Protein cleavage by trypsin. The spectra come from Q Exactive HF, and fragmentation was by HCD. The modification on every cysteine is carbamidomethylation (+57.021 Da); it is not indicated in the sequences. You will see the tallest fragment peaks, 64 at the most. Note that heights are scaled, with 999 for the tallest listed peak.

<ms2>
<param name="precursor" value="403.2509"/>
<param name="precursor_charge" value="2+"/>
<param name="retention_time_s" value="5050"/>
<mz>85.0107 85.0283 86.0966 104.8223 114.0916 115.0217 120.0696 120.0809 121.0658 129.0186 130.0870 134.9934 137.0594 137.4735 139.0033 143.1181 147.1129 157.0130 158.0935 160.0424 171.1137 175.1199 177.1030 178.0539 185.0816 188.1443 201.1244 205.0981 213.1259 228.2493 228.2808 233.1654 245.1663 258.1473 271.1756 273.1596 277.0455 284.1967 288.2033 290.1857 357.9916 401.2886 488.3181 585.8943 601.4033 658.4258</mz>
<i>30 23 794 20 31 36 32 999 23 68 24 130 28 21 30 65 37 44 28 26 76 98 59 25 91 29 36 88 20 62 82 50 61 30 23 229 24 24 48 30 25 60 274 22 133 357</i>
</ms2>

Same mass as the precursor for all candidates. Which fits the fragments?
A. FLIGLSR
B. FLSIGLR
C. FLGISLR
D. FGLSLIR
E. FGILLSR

The answer is FGLSLIR, option D. Matched b and y ions per candidate: 2 for A, 3 for B, 4 for C, 7 for D and 5 for E.

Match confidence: almost certain, 99%
Ion assignments:
imm(L/I)	86.0966
imm(F)	120.0809
internal-GL-28	143.1181
y1-17	158.0935
internal-GL	171.1137
y1	175.1199
a2	177.1030
internal-LS	201.1244
b2	205.0981
internal-GLS	258.1473
y2-17	271.1756
y2	288.2033
a3	290.1857
y3	401.2886
y4	488.3181
y5	601.4033
y6	658.4258